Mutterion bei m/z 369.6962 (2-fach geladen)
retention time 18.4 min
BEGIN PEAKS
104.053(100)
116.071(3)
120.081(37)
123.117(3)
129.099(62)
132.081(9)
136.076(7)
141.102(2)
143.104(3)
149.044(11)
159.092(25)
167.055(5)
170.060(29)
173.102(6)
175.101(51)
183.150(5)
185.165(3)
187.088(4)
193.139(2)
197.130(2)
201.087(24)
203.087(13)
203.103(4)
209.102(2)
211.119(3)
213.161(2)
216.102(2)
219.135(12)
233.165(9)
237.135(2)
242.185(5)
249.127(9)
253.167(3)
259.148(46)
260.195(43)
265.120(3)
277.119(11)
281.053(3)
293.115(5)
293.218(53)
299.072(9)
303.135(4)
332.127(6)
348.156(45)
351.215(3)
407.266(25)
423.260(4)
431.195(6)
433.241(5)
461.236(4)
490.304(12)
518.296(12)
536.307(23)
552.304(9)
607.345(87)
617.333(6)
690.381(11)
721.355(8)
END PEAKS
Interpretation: MAGFLTV
Confidence: 0.75
Assigned peaks: imm. M = 104.053, y(6) = 607.345, imm. F = 120.081, y(5) = 536.307, b(2) = 203.087, y(5)-H2O = 518.296, y(2) = 219.135

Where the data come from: The enzyme used for digestion was trypsin.